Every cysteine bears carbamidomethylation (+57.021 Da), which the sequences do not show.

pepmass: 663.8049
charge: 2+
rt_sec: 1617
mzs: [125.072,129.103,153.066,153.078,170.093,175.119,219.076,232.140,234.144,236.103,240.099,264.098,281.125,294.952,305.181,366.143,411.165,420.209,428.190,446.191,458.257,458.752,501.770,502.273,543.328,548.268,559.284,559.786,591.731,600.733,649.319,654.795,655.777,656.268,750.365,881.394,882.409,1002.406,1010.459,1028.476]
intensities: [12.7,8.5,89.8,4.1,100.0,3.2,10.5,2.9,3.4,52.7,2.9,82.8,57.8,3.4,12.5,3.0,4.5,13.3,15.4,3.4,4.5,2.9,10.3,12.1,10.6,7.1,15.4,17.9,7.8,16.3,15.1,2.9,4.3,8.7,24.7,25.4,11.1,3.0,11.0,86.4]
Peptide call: (+42.01)-QQFMTTQDASK
Match confidence: 0.99
Calculated mass: 1325.5922 Da | Mass error: +2.3 ppm | Taxon: Homo sapiens | Observed mass: 1325.595 Da | Residues whose order the peaks leave open: Q1-Q2, S10-K11
Fragment matches: y2 at 234.144, y3 at 305.181, y4 at 420.209, y5 at 548.268, y6 at 649.319, y7 at 750.365, y8 at 881.394, y9 at 1028.476, y1-H2O at 129.103, y9-H2O at 1010.459, b2-H2O at 281.125, b3-H2O at 428.190, prec-H2O^2 at 654.795, internal TTQD at 446.191

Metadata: The origin of the sample is Homo sapiens. The sample was digested using trypsin. Fragment ions were generated by HCD.